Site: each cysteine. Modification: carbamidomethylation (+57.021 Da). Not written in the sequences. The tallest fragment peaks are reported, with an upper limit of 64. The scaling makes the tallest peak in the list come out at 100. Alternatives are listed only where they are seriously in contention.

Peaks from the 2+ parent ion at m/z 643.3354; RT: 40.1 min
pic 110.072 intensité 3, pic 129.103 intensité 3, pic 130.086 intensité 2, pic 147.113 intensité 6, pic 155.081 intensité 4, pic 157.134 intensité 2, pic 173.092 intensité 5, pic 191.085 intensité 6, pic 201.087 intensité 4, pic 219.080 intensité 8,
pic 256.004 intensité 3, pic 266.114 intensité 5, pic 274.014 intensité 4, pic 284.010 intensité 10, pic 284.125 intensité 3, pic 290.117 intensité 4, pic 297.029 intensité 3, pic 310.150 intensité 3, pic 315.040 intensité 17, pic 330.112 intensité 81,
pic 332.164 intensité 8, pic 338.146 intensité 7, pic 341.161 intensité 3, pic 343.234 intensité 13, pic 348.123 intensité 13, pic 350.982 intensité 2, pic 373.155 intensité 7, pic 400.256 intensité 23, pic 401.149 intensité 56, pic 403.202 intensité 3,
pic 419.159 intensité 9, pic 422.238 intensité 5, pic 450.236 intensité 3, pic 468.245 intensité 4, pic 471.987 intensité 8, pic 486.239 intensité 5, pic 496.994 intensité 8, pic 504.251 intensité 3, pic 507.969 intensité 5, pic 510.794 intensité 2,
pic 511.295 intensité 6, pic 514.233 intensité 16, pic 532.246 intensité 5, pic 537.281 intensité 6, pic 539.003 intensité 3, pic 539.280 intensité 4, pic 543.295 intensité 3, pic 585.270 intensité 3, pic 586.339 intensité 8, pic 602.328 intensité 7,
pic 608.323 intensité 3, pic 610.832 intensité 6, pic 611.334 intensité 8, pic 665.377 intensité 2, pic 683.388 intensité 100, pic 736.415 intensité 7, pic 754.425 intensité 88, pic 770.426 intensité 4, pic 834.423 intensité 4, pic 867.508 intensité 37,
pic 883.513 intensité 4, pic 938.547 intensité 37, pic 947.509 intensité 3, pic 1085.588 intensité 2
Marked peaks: {"y1 +K": 147.113, "y3 +PV": 343.234, "y4 +G": 400.256, "y5 +W": 586.339, "y6 +P": 683.388, "y7 +A": 754.425, "y8 +L": 867.508, "y9 +A": 938.547, "y10 +M[Oxidation]": 1085.588, "y10^2+": 543.295, "b2 +EA": 201.087, "b3 +M[Oxidation]": 348.123, "b4 +A": 419.159, "b5 +L": 532.246, "y1-H2O": 129.103, "y1-NH3": 130.086, "y10-CH4SO^2+": 511.295, "b3-CH4SO": 284.125, "b3-H2O": 330.112, "b4-H2O": 401.149, "b5-CH4SO": 468.245, "b5-H2O": 514.233, "b6-CH4SO": 539.280, "b6-H2O": 585.270, "a2": 173.092, "a5": 504.251, "p-CH4SO^2+": 611.334, "internal GP": 155.081, "internal AM[Oxidation]-CO": 191.085, "internal AM[Oxidation]": 219.080, "internal AM[Oxidation]A": 290.117, "internal M[Oxidation]AL": 332.164, "internal PWG": 341.161, "internal AM[Oxidation]AL": 403.202, "internal PWGPV": 537.281}
Ranking:
  EAM[Oxidation]ALAPWGPVK, 99%
Mods: oxidation on M3
Chemical formula: C59H92N14O16S
Bond coverage: 9 of 11
Organism: Homo sapiens
Neutral mass: 1284.656 Da
Stretches of unproven order: E1-A2, P10-V11

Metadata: The sample was obtained from Homo sapiens. Proteins were cut into peptides with trypsin. The fragmentation method was HCD.